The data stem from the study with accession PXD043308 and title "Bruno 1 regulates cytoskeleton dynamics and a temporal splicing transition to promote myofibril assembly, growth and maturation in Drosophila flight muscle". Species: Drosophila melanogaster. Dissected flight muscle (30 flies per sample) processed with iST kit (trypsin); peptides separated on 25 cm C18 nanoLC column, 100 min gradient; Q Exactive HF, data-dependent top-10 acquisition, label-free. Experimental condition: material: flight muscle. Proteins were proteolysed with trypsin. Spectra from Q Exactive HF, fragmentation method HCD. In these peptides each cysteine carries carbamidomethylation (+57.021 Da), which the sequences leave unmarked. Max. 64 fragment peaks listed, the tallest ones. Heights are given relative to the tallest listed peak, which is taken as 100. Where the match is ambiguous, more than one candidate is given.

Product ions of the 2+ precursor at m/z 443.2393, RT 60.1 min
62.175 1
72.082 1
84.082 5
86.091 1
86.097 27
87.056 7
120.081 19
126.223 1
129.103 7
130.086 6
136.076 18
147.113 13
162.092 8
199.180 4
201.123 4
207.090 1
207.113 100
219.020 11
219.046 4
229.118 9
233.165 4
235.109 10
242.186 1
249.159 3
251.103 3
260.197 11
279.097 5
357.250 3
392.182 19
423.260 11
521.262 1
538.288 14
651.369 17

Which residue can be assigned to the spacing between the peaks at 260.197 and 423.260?
Subtraction gives 163.063, which matches the residue mass of tyrosine (Y) (163.063).

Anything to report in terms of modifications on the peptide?
None to report.

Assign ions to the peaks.
y1 (147.11), y2 (260.20), y3 (423.26), y4 (538.29), y5 (651.37), b2 (235.11), y1-H2O (129.10), y1-NH3 (130.09), y2-H2O (242.19), y4-NH3 (521.26), a2 (207.11), internal ID-CO (201.12), internal ID (229.12), internal DY-CO (251.10), internal DY (279.10), internal IDY (392.18), imm K-NH3 (84.08), imm L/I (86.10), imm F (120.08), imm Y (136.08)

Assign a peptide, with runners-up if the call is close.
SFIDYLK (confidence 99%)

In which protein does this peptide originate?
LD24721p (Sgt, Q9VJD4), residues 12 to 18.